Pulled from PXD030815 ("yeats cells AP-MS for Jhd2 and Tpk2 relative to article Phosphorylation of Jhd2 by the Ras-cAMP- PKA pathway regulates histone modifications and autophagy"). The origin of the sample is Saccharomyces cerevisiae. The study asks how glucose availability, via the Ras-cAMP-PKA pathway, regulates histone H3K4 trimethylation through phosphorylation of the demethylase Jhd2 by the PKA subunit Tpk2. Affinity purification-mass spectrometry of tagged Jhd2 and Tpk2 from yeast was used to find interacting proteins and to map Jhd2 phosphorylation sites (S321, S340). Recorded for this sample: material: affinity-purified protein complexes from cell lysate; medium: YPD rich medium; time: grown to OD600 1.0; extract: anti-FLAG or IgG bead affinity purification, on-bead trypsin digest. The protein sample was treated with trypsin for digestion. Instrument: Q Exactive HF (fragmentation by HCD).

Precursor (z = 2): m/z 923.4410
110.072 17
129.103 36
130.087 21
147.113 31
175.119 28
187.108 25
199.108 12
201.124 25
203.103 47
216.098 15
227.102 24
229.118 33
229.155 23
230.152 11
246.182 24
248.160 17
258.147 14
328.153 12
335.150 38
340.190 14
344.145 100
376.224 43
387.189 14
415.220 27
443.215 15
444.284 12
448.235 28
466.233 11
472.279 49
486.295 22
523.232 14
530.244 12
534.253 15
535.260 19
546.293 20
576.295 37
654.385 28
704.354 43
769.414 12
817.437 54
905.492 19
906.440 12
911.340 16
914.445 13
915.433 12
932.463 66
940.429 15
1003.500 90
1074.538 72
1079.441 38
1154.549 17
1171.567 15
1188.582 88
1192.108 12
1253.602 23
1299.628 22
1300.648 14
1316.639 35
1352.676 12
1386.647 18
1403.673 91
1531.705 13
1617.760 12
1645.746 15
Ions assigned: 175.119 is y1, 187.108 is int VS, 201.124 is a2, 216.098 is int SQ, 229.118 is b2, 335.150 is y2, 344.145 is b3, 415.220 is a4, 443.215 is b4, 448.235 is y3, 530.244 is b5, 576.295 is y4, 704.354 is y5, 817.437 is y6, 914.445 is parent-H2O++, 915.433 is y7-NH3, 932.463 is y7, 1003.500 is y8, 1074.538 is y9, 1188.582 is y10, 1316.639 is y11, 1386.647 is y12-NH3, 1403.673 is y12, 1617.760 is y14
Putative peptide: VEDVSQNAADLQQIC(cam)R
Estimated confidence: 0.99
Other candidates: none close
Elemental formula: C74H124N24O29S; Monoisotopic mass: 1844.8687 Da; Mass error: -0.7 ppm; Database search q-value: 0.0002